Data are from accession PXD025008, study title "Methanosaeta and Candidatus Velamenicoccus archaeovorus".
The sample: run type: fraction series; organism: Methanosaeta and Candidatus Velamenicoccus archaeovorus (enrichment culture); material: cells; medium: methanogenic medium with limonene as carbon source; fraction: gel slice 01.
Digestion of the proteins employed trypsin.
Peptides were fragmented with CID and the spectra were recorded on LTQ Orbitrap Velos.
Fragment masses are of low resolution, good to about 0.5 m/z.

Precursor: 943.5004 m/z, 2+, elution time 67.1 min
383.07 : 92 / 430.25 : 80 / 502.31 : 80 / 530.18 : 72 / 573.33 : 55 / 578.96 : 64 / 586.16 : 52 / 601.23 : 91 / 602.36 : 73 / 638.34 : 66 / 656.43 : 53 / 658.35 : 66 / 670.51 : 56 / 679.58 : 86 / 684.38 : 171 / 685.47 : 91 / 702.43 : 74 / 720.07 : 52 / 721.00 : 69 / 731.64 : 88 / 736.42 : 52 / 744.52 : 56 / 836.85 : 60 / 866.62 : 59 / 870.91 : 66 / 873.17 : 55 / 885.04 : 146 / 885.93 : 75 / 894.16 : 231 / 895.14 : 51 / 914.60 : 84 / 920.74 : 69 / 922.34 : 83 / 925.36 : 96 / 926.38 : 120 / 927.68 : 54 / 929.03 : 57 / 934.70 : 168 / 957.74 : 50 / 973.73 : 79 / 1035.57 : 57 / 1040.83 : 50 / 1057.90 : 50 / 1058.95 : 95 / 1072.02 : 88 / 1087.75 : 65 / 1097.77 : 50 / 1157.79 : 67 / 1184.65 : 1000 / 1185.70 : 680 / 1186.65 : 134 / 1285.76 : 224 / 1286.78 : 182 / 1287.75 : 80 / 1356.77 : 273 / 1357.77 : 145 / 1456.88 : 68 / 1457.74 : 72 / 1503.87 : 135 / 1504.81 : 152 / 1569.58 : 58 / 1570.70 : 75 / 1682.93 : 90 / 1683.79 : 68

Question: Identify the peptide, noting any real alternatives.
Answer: VPGEFATPDEINSVILGK [0.99]

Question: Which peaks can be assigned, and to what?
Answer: 383.07 = b4, 430.25 = y4, 502.31 = a5, 530.18 = b5, 573.33 = a6, 601.23 = b6, 684.38 = b7-H2O, 685.47 = b7-H2O 13C, 702.43 = b7, 885.04 = y17-H2O++, 894.16 = y17++, 914.60 = b9, 934.70 = precursor-H2O++, 1087.75 = y10, 1184.65 = y11, 1185.70 = y11 13C, 1285.76 = y12, 1286.78 = y12 13C, 1356.77 = y13, 1456.88 = b14, 1457.74 = b14 13C, 1503.87 = y14, 1504.81 = y14 13C, 1682.93 = b16, 1683.79 = b16 13C

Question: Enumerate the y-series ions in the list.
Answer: y4, y10, y11, y12, y13, y14 and y17.